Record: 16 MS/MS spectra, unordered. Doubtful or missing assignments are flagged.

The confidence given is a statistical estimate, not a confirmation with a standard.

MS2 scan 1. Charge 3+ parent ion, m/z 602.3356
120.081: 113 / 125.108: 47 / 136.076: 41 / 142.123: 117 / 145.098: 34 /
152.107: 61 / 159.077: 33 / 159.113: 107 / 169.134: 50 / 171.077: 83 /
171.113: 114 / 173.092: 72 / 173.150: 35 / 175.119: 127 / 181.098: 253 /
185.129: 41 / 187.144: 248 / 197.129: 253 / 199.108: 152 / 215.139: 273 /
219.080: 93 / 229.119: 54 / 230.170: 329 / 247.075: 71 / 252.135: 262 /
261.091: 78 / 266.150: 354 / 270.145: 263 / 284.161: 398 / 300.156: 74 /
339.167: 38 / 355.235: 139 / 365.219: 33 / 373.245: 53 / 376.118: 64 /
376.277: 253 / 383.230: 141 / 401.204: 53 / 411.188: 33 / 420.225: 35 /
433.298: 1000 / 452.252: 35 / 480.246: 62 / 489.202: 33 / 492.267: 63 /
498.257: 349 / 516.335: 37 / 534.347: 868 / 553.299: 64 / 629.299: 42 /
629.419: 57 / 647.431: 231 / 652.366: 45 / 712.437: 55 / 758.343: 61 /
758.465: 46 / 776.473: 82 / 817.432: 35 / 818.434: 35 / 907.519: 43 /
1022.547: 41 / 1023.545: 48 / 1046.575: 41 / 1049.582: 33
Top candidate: LTSVPTALDMELTGK[TMT6plex] (confident)
Species: Drosophila melanogaster
Labelled peaks: int TA-28 = 145.098; int TG = 159.077; int PT-28 = 171.113; int TA = 173.092; int PT-18 = 181.098; int AL = 185.129; a2 = 187.144; b2-18 = 197.129; int PT = 199.108; b2 = 215.139; int DM-28 = 219.080; int LD = 229.119; tag ion = 230.170; int DM = 247.075; int PTA-18 = 252.135; int ME = 261.091; int PTA = 270.145; b3-18 = 284.161; int ALD = 300.156; int DME = 376.118; y1 = 376.277; b4-18 = 383.230; int TALD = 401.204; y2 = 433.298; int LDME = 489.202; int PTALD = 498.257; y3-18 = 516.335; y3 = 534.347; int PTALDM = 629.299; y4-18 = 629.419; y4 = 647.431; b7-18 = 652.366; y5-18 = 758.465; y5 = 776.473; y6 = 907.519; y7 = 1022.547; y7 13C = 1023.545

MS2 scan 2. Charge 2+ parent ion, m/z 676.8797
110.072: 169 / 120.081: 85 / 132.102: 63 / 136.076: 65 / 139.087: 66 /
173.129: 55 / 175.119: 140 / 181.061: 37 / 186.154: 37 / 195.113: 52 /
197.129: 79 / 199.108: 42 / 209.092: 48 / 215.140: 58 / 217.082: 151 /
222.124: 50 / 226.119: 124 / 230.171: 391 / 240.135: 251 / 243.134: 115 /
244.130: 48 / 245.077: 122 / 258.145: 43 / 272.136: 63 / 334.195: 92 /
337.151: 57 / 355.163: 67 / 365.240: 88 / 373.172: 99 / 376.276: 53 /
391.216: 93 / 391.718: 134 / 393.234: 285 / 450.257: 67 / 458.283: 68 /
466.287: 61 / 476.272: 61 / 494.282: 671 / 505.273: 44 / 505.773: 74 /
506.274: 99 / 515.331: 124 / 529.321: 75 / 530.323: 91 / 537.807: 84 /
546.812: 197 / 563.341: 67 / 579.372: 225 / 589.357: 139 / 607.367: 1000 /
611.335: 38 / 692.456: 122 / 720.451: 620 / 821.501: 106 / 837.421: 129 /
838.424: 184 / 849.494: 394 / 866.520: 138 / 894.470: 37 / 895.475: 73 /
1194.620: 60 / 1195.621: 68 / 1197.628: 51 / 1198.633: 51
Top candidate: no peptide assigned

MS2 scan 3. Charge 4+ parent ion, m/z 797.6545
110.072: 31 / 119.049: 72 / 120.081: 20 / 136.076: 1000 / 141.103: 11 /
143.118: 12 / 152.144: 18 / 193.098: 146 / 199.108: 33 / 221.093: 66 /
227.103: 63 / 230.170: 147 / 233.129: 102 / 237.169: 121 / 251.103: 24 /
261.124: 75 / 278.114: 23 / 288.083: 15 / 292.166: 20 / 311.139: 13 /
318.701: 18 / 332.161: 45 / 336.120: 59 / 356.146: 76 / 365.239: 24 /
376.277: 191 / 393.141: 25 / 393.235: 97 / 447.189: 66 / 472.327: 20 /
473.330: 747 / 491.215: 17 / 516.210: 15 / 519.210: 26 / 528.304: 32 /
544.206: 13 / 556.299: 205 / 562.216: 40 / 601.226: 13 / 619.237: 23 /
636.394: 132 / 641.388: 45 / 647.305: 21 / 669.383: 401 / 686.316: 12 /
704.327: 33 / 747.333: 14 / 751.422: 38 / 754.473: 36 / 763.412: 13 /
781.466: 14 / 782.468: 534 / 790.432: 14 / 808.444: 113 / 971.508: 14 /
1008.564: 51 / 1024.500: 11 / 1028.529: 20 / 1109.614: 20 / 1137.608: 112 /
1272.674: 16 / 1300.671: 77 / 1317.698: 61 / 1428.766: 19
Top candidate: YYLLPEEYK[TMT6plex]PYADDGLGYGDYPK[TMT6plex] (fairly confident)
Labelled peaks: immonium Y = 136.076; int GY-28 = 193.098; int PE-28 = 199.108; int GY = 221.093; int PE = 227.103; tag ion = 230.170; int PY-28 = 233.129; y2(2+) = 237.169; int PY = 261.124; int GYG = 278.114; int DDG = 288.083; y3(2+) = 318.701; int PYA = 332.161; int YGD = 336.120; int PEE = 356.146; y1 = 376.277; int GYGD = 393.141; int PYAD = 447.189; y2 = 473.330; int PEEY = 519.210; int PYADD = 562.216; int PYADDG = 619.237; y3 = 636.394; y4 = 751.422; b10(2+) = 763.412; y5-18 = 790.432; y5 = 808.444; y6 = 971.508; y7 = 1028.529; b9 = 1428.766

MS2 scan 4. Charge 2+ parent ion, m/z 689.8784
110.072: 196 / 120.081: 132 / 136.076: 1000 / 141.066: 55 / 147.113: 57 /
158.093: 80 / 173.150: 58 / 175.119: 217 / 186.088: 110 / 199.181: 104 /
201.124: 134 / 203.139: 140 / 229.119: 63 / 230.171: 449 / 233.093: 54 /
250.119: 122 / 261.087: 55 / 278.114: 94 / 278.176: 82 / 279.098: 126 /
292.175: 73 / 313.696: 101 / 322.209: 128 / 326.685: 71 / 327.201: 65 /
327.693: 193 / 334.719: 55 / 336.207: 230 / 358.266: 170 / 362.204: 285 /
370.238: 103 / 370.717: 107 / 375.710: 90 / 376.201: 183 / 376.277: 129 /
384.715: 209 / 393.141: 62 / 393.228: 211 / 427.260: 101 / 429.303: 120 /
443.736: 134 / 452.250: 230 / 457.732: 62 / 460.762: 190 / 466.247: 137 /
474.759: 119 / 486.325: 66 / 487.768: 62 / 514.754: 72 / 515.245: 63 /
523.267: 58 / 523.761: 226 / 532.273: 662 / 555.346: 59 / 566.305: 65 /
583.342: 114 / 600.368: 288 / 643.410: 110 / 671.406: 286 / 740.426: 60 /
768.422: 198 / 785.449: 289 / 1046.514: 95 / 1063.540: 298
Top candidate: [TMT6plex]-KAGNANYDLLA (leaning); K[TMT6plex]AGNANYDLLA (doubtful)
Species: Drosophila melanogaster
Labelled peaks (first sequence): immonium Y = 136.076; int NA-28 = 158.093; int NA = 186.088; int DL-28 = 201.124; y2 = 203.139; int DL = 229.119; tag ion = 230.171; int NY-28 = 250.119; int NY = 278.114; int YD = 279.098; b5-18(2+) = 327.201; b5-17(2+) = 327.693; b5(2+) = 336.207; b1 = 358.266; b6-17(2+) = 384.715; int NYD = 393.141; b6(2+) = 393.228; b2 = 429.303; b7-17(2+) = 466.247; b7(2+) = 474.759; b3 = 486.325; b8-18(2+) = 523.267; b8-17(2+) = 523.761; b8(2+) = 532.273; b4-17 = 583.342; b4 = 600.368; a5 = 643.410; b5 = 671.406; b6-17 = 768.422; b6 = 785.449; b8-17 = 1046.514; b8 = 1063.540

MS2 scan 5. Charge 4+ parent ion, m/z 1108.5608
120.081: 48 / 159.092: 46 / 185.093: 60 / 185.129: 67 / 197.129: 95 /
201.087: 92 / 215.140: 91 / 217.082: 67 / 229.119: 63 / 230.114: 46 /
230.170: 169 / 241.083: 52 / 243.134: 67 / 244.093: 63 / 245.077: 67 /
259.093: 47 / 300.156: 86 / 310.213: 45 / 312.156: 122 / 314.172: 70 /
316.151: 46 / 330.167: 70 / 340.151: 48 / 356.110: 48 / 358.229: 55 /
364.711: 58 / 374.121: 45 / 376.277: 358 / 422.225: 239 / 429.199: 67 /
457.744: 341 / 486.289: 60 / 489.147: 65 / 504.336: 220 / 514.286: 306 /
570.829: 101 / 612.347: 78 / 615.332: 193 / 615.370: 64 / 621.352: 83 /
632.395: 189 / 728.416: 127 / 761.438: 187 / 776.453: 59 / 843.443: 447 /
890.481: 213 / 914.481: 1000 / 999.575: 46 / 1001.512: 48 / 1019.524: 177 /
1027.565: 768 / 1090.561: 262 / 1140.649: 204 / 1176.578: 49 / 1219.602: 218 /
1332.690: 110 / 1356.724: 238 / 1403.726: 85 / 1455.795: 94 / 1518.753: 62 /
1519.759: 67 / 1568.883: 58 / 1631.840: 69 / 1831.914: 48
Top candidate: [TMT6plex]-QQEIDAILTDVLTTQDEEDVLAELDALEAEEEQQK[TMT6plex] isolated at M+1 (confident)
Labelled peaks: int AI = 185.129; int LT-18 = 197.129; int AE = 201.087; int LT = 215.140; int TD = 217.082; int ID = 229.119; int TQ = 230.114; tag ion = 230.170; int EE-18 = 241.083; int EI = 243.134; int QD = 244.093; int DE = 245.077; int EE = 259.093; int IDA = 300.156; int LTD-18 = 312.156; int LAE = 314.172; int TDV = 316.151; int LTD = 330.167; int DEE-18 = 356.110; b1 = 358.229; int DEE = 374.121; y1 = 376.277; int EIDA = 429.199; b2 = 486.289; int DEED = 489.147; y2 = 504.336; b3 = 615.332; y3-17 = 615.370; y3 = 632.395; b4 = 728.416; y4 = 761.438; b5 = 843.443; y5 = 890.481; b6 = 914.481; a7 = 999.575; y6-18 = 1001.512; y6 = 1019.524; b7 = 1027.565; y7 = 1090.561; b8 = 1140.649; y8 = 1219.602; y9 = 1332.690; b10 = 1356.724; y10 = 1403.726; b11 = 1455.795; y11 = 1518.753; y11 13C = 1519.759; b12 = 1568.883; y12 = 1631.840; y14 = 1831.914

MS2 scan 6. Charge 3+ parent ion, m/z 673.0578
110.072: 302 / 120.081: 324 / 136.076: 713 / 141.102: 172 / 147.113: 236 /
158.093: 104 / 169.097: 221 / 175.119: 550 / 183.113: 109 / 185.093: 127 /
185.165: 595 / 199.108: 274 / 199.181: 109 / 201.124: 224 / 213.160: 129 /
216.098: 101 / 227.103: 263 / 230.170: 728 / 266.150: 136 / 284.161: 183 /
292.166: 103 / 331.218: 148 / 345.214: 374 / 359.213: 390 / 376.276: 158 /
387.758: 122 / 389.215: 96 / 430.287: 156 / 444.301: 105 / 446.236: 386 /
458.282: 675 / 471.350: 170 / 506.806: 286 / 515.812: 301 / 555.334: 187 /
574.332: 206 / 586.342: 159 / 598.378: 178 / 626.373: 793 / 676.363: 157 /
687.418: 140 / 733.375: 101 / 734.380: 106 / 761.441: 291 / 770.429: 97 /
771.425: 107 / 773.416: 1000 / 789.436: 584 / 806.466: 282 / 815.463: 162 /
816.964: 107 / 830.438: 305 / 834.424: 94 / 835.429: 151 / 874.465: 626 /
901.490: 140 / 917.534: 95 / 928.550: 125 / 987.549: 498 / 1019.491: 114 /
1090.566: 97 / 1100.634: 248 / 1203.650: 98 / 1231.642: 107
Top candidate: EVPAYK[TMT6plex]LITPSVVSER (leaning)
Labelled peaks: immonium Y = 136.076; y1-17 = 158.093; y1 = 175.119; a2 = 201.124; tag ion = 230.170; int PSV-18 = 266.150; int PSV = 284.161; b7-18(2+) = 506.806; b7(2+) = 515.812; y6 = 676.363; y7 = 773.416; y8 = 874.465; b6 = 917.534; y9 = 987.549; y10 = 1100.634

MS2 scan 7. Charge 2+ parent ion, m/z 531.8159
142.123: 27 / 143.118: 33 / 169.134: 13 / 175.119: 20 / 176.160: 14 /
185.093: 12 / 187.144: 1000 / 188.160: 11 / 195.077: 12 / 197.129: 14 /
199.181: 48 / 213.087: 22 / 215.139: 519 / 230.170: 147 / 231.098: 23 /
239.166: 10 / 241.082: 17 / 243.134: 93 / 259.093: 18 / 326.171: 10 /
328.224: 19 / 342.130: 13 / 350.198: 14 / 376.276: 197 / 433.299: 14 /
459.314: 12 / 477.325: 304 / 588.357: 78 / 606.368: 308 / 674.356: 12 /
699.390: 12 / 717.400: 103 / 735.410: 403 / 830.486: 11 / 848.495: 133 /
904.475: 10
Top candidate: TLIEETK[TMT6plex] (confident)
Species: Drosophila melanogaster
Labelled peaks: a2 = 187.144; b2-18 = 197.129; int ET-18 = 213.087; b2 = 215.139; tag ion = 230.170; int ET = 231.098; int EE-18 = 241.082; int IE = 243.134; int EE = 259.093; b3 = 328.224; y1 = 376.276; y2-18 = 459.314; y2 = 477.325; y3-18 = 588.357; y3 = 606.368; y4-18 = 717.400; y4 = 735.410; y5-18 = 830.486; y5 = 848.495

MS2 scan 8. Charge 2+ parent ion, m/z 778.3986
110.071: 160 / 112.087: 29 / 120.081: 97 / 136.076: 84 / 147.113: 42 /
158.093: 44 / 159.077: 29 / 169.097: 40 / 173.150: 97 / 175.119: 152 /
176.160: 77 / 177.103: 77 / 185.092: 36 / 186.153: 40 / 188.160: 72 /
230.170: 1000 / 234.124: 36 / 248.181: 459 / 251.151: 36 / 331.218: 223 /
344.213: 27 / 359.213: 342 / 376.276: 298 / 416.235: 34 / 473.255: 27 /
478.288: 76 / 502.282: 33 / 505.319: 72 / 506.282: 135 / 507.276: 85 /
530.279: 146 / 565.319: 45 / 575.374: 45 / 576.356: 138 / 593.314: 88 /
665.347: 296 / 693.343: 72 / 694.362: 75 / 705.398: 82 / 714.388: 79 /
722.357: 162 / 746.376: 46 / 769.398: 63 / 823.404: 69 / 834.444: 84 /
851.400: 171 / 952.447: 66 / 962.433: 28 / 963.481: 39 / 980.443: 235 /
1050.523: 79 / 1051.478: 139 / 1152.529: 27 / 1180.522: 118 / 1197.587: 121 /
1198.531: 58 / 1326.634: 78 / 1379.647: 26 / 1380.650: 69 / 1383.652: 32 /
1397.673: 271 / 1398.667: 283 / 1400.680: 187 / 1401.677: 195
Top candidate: [TMT6plex]-EFSEEEAQ[Deamidated]K[TMT6plex] (confident)
Species: Drosophila melanogaster
Labelled peaks: immonium F = 120.081; tag ion = 230.170; a1 = 331.218; b1 = 359.213; y1 = 376.276; a2 = 478.288; y2 = 505.319; b2 = 506.282; a3 = 565.319; y3 = 576.356; b3 = 593.314; a4 = 694.362; y4 = 705.398; b4 = 722.357; parent-18(2+) = 769.398; a5 = 823.404; y5 = 834.444; b5 = 851.400; a6 = 952.447; b6-18 = 962.433; y6 = 963.481; b6 = 980.443; y7 = 1050.523; b7 = 1051.478; a8 = 1152.529; b8 = 1180.522; y8 = 1197.587

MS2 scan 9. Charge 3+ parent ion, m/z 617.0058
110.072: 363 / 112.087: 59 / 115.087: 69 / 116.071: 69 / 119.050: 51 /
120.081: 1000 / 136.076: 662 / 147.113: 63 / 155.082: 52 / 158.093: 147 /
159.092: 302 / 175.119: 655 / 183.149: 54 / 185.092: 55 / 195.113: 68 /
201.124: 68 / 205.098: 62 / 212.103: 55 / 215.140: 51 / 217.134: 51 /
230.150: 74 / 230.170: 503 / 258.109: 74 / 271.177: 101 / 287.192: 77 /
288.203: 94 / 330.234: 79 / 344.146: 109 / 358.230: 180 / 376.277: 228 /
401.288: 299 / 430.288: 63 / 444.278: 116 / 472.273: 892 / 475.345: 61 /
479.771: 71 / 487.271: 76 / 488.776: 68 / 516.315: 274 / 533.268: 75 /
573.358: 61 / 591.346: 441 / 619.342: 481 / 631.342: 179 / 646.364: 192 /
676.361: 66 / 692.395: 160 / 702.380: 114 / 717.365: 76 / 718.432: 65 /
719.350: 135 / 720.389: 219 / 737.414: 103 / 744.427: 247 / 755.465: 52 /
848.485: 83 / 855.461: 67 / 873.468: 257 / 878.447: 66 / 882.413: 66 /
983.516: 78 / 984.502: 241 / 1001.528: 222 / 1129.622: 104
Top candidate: GANFTK[TMT6plex]QELDDILR (confident)
Labelled peaks: immonium R-17 = 112.087; immonium F = 120.081; y1-17 = 158.093; y1 = 175.119; tag ion = 230.170; y2-17 = 271.177; y2 = 288.203; int LDD = 344.146; y3 = 401.288; b7-18(2+) = 479.771; b7(2+) = 488.776; y4 = 516.315; y5 = 631.342; y6 = 744.427; b6 = 848.485; y7-18 = 855.461; y7 = 873.468; y8-18 = 983.516; y8-17 = 984.502; y8 = 1001.528

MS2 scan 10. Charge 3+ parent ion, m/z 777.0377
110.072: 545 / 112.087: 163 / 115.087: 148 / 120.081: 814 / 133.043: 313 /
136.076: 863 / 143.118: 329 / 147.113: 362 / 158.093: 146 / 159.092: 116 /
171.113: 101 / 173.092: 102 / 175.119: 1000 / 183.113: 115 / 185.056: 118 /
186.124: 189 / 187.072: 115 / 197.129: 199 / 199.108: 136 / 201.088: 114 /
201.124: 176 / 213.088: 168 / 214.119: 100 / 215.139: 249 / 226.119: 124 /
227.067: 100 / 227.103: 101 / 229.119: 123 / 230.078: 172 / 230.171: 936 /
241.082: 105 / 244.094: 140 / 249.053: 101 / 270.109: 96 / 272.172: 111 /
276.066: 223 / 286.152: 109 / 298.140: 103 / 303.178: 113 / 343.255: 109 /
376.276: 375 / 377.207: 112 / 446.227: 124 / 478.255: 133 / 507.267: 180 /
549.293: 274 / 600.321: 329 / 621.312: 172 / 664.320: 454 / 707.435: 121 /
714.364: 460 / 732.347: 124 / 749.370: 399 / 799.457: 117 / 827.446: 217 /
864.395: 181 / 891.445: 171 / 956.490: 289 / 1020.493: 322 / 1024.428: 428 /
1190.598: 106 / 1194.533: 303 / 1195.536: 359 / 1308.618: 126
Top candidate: [TMT6plex]-M[Oxidation]TADNIEIGIC[Carbamidomethyl]DQNGFQR isolated at M+2 (confident)
Species: Drosophila melanogaster
Labelled peaks: immonium R-17 = 112.087; immonium F = 120.081; immonium C(cam) = 133.043; y1-17 = 158.093; y1 = 175.119; tag ion = 230.171; y2-17 = 286.152; y2 = 303.178; b1 = 377.207; b2 = 478.255; y4 = 507.267; b3 = 549.293; b4-64 = 600.321; y5 = 621.312; b4 = 664.320; b5-64 = 714.364; y6-17 = 732.347; y6 = 749.370; b6-64 = 827.446; y7 = 864.395; b6 = 891.445; b7-64 = 956.490; b7 = 1020.493; y8 = 1024.428; b9 = 1190.598; y10 = 1194.533; y10 13C = 1195.536

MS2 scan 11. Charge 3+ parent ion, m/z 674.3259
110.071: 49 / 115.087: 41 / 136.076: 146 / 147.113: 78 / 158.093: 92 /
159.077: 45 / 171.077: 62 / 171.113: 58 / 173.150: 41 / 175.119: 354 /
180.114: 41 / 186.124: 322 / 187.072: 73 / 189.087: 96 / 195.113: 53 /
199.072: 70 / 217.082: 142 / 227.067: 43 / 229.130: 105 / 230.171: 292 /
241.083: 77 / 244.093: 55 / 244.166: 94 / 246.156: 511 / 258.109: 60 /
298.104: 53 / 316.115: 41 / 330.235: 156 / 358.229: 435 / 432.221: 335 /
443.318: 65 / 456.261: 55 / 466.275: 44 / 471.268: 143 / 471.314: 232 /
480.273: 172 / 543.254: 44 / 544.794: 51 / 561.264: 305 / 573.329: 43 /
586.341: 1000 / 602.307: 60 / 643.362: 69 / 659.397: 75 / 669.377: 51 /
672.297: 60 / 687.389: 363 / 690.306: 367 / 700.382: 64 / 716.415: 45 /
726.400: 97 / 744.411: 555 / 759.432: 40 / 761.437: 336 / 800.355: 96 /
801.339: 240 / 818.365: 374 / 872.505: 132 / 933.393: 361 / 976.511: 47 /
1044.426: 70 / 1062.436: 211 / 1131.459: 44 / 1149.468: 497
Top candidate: QLDTGK[TMT6plex]SEDQEEGEAR (confident)
Species: Drosophila melanogaster
Labelled peaks: y1-17 = 158.093; int TG = 159.077; y1 = 175.119; int EG = 187.072; int DT-28 = 189.087; int DT-18 = 199.072; int DT = 217.082; y2-17 = 229.130; tag ion = 230.171; int DQ = 244.093; y2 = 246.156; int QE = 258.109; int EEG-18 = 298.104; int EEG = 316.115; y4 = 432.221; b7-18(2+) = 471.268; b7(2+) = 480.273; y5-18 = 543.254; b8(2+) = 544.794; y5 = 561.264; b9(2+) = 602.307; y6-18 = 672.297; y6 = 690.306; y7-18 = 800.355; y7-17 = 801.339; y7 = 818.365; b6 = 872.505; y8 = 933.393; y9-18 = 1044.426; y9 = 1062.436; y10-18 = 1131.459; y10 = 1149.468

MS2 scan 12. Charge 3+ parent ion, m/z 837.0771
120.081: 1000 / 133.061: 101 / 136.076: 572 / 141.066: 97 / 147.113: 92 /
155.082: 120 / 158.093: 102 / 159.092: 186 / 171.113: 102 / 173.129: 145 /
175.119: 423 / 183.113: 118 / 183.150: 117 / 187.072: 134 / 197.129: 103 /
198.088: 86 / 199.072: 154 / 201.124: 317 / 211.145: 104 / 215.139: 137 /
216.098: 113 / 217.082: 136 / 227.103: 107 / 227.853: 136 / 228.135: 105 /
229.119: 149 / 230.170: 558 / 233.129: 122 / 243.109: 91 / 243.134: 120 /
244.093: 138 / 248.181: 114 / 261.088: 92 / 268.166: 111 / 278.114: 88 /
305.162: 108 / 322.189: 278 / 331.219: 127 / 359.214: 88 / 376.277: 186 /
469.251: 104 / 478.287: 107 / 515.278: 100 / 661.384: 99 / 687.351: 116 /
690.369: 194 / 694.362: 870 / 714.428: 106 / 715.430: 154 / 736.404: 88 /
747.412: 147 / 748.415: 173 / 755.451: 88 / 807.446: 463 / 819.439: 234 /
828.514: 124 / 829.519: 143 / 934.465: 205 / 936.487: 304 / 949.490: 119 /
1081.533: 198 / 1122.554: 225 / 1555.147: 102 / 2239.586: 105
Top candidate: [TMT6plex]-TFTDLEADQLFDM[Oxidation]ATLEFR isolated at M+1 (confident)
Species: Drosophila melanogaster
Labelled peaks: immonium F = 120.081; y1-17 = 158.093; y1 = 175.119; tag ion = 230.170; y2-17 = 305.162; y2 = 322.189; b1 = 331.219; b2 = 478.287; b4 = 694.362; y6 = 736.404; b5 = 807.446; y7-64 = 819.439; y8-64 = 934.465; b6 = 936.487; y9-64 = 1081.533; b8 = 1122.554

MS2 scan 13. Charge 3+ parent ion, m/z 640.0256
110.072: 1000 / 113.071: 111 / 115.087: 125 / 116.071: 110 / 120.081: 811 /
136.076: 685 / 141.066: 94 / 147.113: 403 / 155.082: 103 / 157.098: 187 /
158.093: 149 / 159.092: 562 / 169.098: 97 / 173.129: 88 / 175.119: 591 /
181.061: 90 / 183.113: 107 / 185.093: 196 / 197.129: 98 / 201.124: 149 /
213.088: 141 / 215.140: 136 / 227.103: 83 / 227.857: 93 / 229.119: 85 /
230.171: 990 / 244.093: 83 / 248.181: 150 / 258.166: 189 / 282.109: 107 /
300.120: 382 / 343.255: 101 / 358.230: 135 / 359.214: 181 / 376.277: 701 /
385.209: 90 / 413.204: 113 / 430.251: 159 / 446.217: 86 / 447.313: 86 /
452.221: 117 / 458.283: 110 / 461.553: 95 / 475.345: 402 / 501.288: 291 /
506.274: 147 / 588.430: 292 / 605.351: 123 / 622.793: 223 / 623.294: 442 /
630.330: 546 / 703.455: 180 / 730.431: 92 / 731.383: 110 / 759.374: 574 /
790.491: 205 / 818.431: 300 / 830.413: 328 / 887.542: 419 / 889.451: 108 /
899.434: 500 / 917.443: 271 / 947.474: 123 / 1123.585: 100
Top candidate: [TMT6plex]-EAAEEASIPSDLVK[TMT6plex] isolated at M+1 (confident)
Labelled peaks: tag ion = 230.171; int PSD-18 = 282.109; int PSD = 300.120; b1 = 359.214; y1 = 376.277; int SIPS = 385.209; int IPSD = 413.204; b2 = 430.251; y2 = 475.345; b3 = 501.288; y3 = 588.430; b4 = 630.330; y4 = 703.455; a5 = 731.383; b5 = 759.374; y5 = 790.491; b6 = 830.413; y6 = 887.542; a7 = 889.451; b7-18 = 899.434; b7 = 917.443

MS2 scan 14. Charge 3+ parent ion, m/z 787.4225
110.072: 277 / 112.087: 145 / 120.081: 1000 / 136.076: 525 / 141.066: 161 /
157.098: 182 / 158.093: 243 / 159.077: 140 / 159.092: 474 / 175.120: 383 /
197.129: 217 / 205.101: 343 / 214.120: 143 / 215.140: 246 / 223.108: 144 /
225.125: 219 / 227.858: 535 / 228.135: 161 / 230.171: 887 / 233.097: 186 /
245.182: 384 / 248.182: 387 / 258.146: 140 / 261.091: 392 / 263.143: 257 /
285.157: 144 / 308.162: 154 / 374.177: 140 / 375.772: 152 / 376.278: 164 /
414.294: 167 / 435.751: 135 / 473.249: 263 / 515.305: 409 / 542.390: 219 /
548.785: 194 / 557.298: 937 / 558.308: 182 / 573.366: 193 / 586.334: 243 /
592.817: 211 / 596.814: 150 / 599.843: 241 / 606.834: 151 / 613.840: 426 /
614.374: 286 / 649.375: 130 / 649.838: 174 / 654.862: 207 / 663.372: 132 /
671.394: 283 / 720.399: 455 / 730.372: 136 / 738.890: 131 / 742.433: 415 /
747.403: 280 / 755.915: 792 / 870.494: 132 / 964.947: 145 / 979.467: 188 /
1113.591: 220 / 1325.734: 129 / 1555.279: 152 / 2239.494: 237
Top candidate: ALK[TMT6plex]NNNNDIVNAIMELTML (fairly confident)
Species: Drosophila melanogaster
Labelled peaks: tag ion = 230.171; y2 = 263.143; int VNA = 285.157; int IME = 374.177; b3 = 542.390; b8-17(2+) = 548.785; b8(2+) = 557.298; b9(2+) = 613.840; b10-17(2+) = 654.862; b10(2+) = 663.372; b11(2+) = 720.399; b12-17(2+) = 747.403; b12(2+) = 755.915; b8 = 1113.591; b10 = 1325.734

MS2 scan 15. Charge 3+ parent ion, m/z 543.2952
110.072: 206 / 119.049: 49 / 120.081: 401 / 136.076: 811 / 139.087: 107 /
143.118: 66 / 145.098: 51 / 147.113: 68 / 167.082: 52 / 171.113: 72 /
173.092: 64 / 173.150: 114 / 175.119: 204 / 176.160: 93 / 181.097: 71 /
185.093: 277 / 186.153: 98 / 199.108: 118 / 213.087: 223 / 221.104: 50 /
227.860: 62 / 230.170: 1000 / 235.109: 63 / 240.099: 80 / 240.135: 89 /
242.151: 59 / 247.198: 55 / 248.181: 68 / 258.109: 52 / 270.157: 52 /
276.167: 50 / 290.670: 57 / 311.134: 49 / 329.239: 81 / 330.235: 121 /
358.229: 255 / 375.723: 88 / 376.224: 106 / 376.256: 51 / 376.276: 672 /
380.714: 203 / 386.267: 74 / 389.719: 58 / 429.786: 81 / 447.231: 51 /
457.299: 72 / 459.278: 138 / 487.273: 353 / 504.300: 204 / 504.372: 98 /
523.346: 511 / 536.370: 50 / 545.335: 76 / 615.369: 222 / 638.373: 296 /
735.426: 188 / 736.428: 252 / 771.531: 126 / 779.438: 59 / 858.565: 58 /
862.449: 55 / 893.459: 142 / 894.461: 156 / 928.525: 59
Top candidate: QEK[TMT6plex]YDPDFK[TMT6plex] (confident)
Species: Drosophila melanogaster
Labelled peaks: immonium F = 120.081; immonium Y = 136.076; tag ion = 230.170; b2-18 = 240.099; b2 = 258.109; y1 = 376.276; b4-18(2+) = 380.714; b4(2+) = 389.719; b5(2+) = 447.231; y2 = 523.346; b3 = 615.369; y3 = 638.373; y4 = 735.426; b5 = 893.459; b5 13C = 894.461

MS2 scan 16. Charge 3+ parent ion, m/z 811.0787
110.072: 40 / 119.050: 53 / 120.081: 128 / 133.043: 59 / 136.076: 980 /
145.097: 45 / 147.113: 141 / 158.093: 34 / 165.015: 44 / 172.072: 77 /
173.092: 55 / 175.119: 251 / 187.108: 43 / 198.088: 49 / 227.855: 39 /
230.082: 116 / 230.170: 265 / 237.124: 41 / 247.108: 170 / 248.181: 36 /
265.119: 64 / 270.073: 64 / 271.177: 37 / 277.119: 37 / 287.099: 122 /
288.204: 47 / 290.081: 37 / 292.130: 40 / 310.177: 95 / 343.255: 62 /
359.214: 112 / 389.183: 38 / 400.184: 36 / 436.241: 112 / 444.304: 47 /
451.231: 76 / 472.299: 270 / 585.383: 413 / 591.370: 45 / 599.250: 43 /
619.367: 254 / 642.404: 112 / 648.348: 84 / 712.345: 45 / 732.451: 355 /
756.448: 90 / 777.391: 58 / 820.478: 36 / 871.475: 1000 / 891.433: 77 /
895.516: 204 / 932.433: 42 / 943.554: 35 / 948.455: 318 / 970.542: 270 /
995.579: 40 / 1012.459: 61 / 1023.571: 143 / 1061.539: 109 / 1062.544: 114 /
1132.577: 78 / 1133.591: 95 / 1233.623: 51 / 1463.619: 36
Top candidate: [TMT6plex]-ELIGNDVYTALGNENYM[Oxidation]IR isolated at M+1 (confident)
Species: Drosophila melanogaster
Labelled peaks: immonium Y = 136.076; int TA-28 = 145.097; y1-17 = 158.093; int GN = 172.072; int TA = 173.092; y1 = 175.119; tag ion = 230.170; int YT-28 = 237.124; int YT-18 = 247.108; int YT = 265.119; y2-17 = 271.177; int GND = 287.099; y2 = 288.204; b1 = 359.214; int IGND = 400.184; a2 = 444.304; b2 = 472.299; b3 = 585.383; b4 = 642.404; y5-64 = 648.348; y5 = 712.345; b5 = 756.448; y6-64 = 777.391; b6 = 871.475; y7-64 = 891.433; y8-64 = 948.455; b7 = 970.542; y8 = 1012.459; y9-64 = 1061.539; y9-64 13C = 1062.544; y10-64 = 1132.577; y11-64 = 1233.623

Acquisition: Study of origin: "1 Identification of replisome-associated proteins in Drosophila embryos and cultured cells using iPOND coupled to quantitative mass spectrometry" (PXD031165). Sampled organism(s): Drosophila melanogaster. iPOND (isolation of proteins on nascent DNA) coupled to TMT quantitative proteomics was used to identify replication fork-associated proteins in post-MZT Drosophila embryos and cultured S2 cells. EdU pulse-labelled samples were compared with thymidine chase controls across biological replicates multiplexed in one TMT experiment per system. Conditions of this sample: extract: iPOND streptavidin pull-down of EdU-labelled nascent chromatin; multiplexed conditions: EdU pulse and thymidine chase replicates. The digesting enzyme was trypsin. Peptide fragmentation: HCD.